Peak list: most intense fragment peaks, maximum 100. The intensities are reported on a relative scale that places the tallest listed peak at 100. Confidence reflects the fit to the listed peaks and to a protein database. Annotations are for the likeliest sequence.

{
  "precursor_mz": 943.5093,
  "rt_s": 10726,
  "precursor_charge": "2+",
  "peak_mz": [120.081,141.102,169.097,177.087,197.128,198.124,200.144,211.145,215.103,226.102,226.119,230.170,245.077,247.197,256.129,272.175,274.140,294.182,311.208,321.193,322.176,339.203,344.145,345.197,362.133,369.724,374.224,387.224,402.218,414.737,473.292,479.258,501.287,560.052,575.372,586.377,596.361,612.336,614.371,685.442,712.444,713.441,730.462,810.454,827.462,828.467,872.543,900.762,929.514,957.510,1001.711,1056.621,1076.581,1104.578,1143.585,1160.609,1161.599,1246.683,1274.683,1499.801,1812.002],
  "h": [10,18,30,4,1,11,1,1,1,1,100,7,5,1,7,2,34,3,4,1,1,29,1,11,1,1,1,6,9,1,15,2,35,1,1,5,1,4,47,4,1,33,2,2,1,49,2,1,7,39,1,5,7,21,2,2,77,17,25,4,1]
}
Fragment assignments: 120.08 -> Imm-F; 141.10 -> internal PA-28; 169.10 -> internal PA; 177.09 -> y2; 198.12 -> internal PQ-28; 211.15 -> internal LP; 215.10 -> internal VD; 226.12 -> internal PQ; 230.17 -> intact tag; 245.08 -> internal DE; 256.13 -> y3-18; 274.14 -> y3; 339.20 -> internal LPQ; 344.15 -> internal VDE; 345.20 -> b1; 374.22 -> a2; 387.22 -> y4; 402.22 -> b2; 473.29 -> a3; 501.29 -> b3; 586.38 -> a4; 596.36 -> b4-18; 612.34 -> y6; 614.37 -> b4; 685.44 -> a5; 713.44 -> b5; 810.45 -> b6-18; 828.47 -> b6; 929.51 -> y9; 957.51 -> b7; 1076.58 -> a8; 1104.58 -> b8; 1143.59 -> b9-18; 1161.60 -> b9; 1246.68 -> a10; 1274.68 -> b10; 1499.80 -> b12
Suggested sequence: (tmt)-DGVLVDEFGLPQIPAS [99%]
Modified residues: a TMT 6/10/11-plex tag on the N-terminus; Chemical formula: C83[13C]4H137N18[15N]O27; Calculated monoisotopic mass: 1885.0036 Da; Precursor mass error: +0.2 ppm; Share of listed intensity explained: 94%; Cleavages seen: 13 of 15; From protein: Charged multivesicular body protein 5 (CHMP5, Q9NZZ3); Organism: Homo sapiens

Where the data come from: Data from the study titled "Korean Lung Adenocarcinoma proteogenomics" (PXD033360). Derived from Homo sapiens. Conditions of this sample: material: lung tissue; clinical group: never-smoker lung adenocarcinoma without EGFR or ALK alteration; extract: tryptic peptides, high-pH reversed-phase fraction, global proteome; fraction: 5. Protease: trypsin. The mass spectrometer used was Q Exactive, with HCD as the fragmentation method.